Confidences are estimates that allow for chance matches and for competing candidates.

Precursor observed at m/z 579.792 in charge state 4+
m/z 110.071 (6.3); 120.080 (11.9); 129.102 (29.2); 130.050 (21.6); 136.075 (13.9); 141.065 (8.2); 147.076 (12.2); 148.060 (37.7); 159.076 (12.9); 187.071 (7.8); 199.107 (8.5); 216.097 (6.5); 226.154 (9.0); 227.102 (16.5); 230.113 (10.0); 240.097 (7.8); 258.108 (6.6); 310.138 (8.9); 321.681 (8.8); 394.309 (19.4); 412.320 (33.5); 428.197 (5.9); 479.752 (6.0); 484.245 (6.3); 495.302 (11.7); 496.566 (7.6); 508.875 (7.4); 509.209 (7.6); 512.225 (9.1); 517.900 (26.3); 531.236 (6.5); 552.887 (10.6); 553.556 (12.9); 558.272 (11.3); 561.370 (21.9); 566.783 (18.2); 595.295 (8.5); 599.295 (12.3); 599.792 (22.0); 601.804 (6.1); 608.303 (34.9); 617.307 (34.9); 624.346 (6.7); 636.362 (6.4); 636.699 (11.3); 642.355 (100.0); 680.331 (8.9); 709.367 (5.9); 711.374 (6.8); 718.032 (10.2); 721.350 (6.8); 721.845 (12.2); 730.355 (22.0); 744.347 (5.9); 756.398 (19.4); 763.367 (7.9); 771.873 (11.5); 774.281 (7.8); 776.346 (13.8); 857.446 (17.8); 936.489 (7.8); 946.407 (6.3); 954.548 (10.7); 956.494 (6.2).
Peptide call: QEPHRHSIFTPETNPRAGLE 0.90
Chemical formula: C100H154N32O32
Theoretical neutral mass: 2315.1407 Da
Explained intensity: 51%
Bond coverage: 7 of 19
Species: Homo sapiens
Measured neutral mass: 2315.139 Da
Residues whose order the peaks leave open: Q1-E2, P3-F9, P11-E12, P15-L19
Assignments:
110.07	imm H
120.08	imm F
130.05	y1-H2O
148.06	y1
199.11	TP internal
216.10	TN internal
227.10	EP internal
230.11	a2
240.10	b2-H2O
258.11	b2
321.68	y6++
428.20	b7-NH3++
484.25	b8-H2O++
495.30	PRAGL internal
558.27	b9-NH3++
566.78	b9++
608.30	b10-H2O++
617.31	b10++
624.35	y6-H2O
642.36	y6
721.35	b12-H2O++
721.85	b12-NH3++
730.36	b12++
756.40	y7
771.87	b13-H2O++
857.45	y8

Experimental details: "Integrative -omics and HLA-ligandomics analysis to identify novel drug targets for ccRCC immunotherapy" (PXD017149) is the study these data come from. The biological material was derived from Homo sapiens. The sample: material: tumor tissue; clinical group: clear cell renal cell carcinoma; extract: HLA class II peptides (Tü39 and L243 immunoprecipitation). The analysis was done without digesting the sample with a protease. Spectra were recorded on LTQ Orbitrap using HCD fragmentation.